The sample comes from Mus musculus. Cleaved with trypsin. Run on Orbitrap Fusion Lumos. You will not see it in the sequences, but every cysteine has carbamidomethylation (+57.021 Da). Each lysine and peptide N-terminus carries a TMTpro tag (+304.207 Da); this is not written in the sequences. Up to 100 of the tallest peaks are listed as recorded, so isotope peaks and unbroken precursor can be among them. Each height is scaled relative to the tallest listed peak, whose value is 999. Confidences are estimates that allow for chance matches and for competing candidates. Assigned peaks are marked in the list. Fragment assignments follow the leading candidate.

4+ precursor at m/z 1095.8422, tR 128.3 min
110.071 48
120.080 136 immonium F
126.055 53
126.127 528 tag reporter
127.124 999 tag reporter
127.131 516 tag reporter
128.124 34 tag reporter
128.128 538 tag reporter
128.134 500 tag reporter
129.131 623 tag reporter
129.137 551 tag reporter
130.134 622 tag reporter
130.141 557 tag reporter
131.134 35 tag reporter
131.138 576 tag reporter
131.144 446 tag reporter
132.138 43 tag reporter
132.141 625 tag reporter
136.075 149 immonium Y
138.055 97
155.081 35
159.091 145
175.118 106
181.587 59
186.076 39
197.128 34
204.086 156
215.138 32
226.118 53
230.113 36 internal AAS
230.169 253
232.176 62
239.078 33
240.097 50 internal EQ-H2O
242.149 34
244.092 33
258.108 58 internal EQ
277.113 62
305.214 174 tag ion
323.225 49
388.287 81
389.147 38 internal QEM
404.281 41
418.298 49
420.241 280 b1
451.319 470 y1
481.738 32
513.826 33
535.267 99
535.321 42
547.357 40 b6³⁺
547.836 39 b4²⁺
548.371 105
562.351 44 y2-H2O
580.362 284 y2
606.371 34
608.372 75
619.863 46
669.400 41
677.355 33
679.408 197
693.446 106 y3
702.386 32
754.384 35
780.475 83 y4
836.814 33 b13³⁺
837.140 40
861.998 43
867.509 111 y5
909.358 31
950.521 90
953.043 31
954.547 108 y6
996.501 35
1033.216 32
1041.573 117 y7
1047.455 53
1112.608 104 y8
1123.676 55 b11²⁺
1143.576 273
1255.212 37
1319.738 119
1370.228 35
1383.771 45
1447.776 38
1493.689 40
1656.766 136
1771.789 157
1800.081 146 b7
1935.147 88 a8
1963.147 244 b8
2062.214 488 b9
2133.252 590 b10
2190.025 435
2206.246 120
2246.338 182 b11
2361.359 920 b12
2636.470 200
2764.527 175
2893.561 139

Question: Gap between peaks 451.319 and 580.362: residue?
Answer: Measured gap 129.043 versus residue mass 129.043: a match to glutamate (E).

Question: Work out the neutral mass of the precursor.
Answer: Evaluating 4 × (m/z − 1.00728) gives 4379.340 Da.

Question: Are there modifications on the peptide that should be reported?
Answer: No, none to report.

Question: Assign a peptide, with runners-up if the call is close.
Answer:
1) DIKEKLCYVALDFEQEMATAASSSSLEK, probability 0.99